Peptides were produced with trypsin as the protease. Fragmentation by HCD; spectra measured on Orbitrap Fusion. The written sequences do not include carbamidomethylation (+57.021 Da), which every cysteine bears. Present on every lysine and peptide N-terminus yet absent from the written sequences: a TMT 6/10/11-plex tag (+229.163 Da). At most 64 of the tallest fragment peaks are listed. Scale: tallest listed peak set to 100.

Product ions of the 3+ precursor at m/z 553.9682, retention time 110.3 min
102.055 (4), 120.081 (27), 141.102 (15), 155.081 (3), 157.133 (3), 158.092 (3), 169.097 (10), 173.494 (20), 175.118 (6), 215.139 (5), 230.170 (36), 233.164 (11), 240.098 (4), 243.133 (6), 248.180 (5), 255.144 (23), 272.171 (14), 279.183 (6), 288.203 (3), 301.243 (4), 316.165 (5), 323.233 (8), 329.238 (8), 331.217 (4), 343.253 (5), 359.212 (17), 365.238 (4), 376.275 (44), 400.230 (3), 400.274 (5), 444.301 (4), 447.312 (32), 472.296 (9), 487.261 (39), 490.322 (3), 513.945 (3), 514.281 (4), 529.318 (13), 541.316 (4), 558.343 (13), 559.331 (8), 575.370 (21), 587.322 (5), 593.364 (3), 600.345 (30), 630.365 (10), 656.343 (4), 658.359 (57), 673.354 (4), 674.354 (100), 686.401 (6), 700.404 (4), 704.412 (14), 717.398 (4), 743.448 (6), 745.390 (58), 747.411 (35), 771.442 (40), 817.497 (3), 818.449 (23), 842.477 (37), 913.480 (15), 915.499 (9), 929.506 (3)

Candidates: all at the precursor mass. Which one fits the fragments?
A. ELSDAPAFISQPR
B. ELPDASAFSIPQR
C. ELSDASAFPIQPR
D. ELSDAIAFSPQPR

Pick A, ELSDAPAFISQPR. The b and y ions that match come to 14 for A, 8 for B, 9 for C and 10 for D.

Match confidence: 99%
Fragment matches: 102.055 (E immonium) | 120.081 (F immonium) | 141.102 (int. AP-CO) | 158.092 (y1-NH3) | 169.097 (int. AP) | 175.118 (y1) | 230.170 (whole tag) | 255.144 (y2-NH3) | 272.171 (y2) | 316.165 (int. PAF) | 331.217 (a1) | 359.212 (b1) | 400.230 (y3) | 444.301 (a2) | 472.296 (b2) | 487.261 (y4) | 541.316 (b3-H2O) | 559.331 (b3) | 600.345 (y5) | 656.343 (b4-H2O) | 674.354 (b4) | 717.398 (a5) | 745.390 (b5) | 747.411 (y6) | 818.449 (y7) | 913.480 (b7) | 915.499 (y8)